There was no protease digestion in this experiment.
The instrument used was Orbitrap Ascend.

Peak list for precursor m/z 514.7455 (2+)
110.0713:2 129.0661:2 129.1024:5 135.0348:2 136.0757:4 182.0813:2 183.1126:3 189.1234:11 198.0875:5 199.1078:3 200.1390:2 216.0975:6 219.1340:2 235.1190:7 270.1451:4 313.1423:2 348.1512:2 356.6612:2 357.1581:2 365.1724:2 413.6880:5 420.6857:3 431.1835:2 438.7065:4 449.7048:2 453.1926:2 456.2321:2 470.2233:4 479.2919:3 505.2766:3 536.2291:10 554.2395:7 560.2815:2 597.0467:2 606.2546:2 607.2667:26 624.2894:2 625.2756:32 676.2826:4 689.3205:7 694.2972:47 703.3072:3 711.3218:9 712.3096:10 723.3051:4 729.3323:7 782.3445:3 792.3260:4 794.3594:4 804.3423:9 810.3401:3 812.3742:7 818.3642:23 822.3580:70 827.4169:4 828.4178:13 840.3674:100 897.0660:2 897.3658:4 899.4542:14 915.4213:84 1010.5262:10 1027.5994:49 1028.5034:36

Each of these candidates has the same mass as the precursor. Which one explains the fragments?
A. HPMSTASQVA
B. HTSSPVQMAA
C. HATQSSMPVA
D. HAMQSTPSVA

A, peptide HPMSTASQVA. Number of matched b and y ions: 11 for A, 1 for B, 4 for C and 4 for D.

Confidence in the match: near certain
Fragment ions: 110.0713: immonium H, 189.1234: y2, 198.0875: SQ-H2O internal, 216.0975: SQ internal, 235.1190: b2, 313.1423: b6^2, 348.1512: b3-H2O, 356.6612: b7^2, 420.6857: b8^2, 453.1926: b4, 470.2233: b9^2, 536.2291: b5-H2O, 554.2395: b5, 607.2667: b6-H2O, 625.2756: b6, 694.2972: b7-H2O, 712.3096: b7, 812.3742: a8, 822.3580: b8-H2O, 840.3674: b8
Probable second peptide in the scan: LPEENREAA (2+, m/z 514.75): 560.2815: y5, 689.3205: y6, 818.3642: y7, 915.4213: y8